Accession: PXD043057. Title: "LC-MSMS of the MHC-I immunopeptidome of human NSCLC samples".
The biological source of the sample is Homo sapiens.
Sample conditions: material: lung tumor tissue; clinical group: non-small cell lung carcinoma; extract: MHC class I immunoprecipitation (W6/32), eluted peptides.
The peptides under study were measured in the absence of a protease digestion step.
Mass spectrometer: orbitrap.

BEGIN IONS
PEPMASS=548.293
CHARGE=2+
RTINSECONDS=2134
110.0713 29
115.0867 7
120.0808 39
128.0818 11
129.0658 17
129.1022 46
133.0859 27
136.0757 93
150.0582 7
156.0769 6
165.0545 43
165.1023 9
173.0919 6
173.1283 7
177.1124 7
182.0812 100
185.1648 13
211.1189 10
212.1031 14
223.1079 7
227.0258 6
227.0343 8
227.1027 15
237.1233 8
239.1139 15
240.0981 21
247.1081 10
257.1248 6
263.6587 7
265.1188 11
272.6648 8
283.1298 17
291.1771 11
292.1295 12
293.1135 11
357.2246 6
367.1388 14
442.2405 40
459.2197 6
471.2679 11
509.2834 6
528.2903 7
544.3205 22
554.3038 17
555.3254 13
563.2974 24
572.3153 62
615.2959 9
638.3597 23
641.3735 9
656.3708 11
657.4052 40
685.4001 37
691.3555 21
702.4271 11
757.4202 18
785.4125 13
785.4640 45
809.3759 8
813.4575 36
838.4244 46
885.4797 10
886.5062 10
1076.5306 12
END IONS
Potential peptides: {"RLSNTLQTY": "secure, 99%"}
Mods: none
Formula: C47H78N14O16
Share of listed intensity explained: 40%
Bond coverage: 6 of 8
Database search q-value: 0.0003
From protein: Vitamin D3 receptor (VDR, P11473)
Position in protein: 358-366
Fragment annotation:
| m/z | ion |
|---|---|
| 136.0757 | immonium Y |
| 182.0812 | y1 |
| 265.1188 | y2-H2O |
| 283.1298 | y2 |
| 357.2246 | b3 |
| 471.2679 | b4 |
| 544.3205 | a5 |
| 554.3038 | b5-H2O |
| 572.3153 | b5 |
| 657.4052 | a6 |
| 685.4001 | b6 |
| 785.4640 | a7 |
| 809.3759 | y7-NH3 |
| 813.4575 | b7 |
Another precursor seems to contribute: RVADLTEQY, charge 2, m/z 547.78; its peaks: b4 442.2405, b5 555.3254, b6 656.3708, b7 785.4125